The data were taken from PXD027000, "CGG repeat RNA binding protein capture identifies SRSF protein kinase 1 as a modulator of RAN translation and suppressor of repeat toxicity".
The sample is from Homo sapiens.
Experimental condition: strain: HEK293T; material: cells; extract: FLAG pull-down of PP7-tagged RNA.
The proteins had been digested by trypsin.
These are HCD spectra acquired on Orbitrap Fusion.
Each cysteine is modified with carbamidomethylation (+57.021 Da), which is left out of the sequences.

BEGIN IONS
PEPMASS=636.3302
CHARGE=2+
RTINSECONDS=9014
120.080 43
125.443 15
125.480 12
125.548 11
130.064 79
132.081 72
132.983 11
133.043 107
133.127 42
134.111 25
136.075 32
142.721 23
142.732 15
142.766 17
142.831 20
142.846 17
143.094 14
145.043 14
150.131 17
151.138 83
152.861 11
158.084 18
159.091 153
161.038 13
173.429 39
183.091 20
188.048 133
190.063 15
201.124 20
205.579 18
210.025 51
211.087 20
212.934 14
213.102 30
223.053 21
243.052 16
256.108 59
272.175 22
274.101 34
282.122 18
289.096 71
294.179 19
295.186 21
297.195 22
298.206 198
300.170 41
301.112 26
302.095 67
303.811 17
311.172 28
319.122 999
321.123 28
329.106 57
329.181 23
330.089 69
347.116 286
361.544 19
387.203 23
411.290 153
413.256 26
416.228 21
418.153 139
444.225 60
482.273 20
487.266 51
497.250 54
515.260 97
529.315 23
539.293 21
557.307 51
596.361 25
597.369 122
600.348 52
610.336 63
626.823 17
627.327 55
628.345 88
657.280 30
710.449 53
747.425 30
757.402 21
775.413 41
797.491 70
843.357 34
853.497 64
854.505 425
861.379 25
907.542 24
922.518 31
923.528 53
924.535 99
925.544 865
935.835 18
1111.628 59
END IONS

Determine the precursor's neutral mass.
The m/z less the proton mass (1.00728), all multiplied by 2, is 1270.646 Da.

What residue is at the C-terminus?
Residue: lysine (K).

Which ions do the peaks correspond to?
120.080: imm F
133.043: a1
133.127: y1-H2O
134.111: y1-NH3
151.138: y1
159.091: imm W
201.124: SL internal
272.175: LW-CO internal
298.206: y2
300.170: LW internal
319.122: a2
329.106: b2-H2O
329.181: AGSL internal
347.116: b2
387.203: SLW internal
411.290: y3
413.256: LWL internal
418.153: b3
444.225: GSLW internal
597.369: y4
627.327: precursor-H2O++
657.280: b6-H2O
710.449: y5
797.491: y6
843.357: b7-H2O
854.505: y7
861.379: b7
907.542: y8-H2O
925.544: y8
1111.628: y9

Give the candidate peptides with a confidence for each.
#1 CWAGSLWLFK(+4.03) (confidence 0.99)

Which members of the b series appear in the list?
b2, b3 and b7.

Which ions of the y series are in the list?
y1, y2, y3, y4, y5, y6, y7, y8 and y9.

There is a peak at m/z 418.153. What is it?
Ion: b3. m/z: 418.153. Corresponds to the first 3 residues (CWA), charge 1+.

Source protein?
Methylosome protein WDR77 (WDR77, Q9BQA1), residues 53 to 62.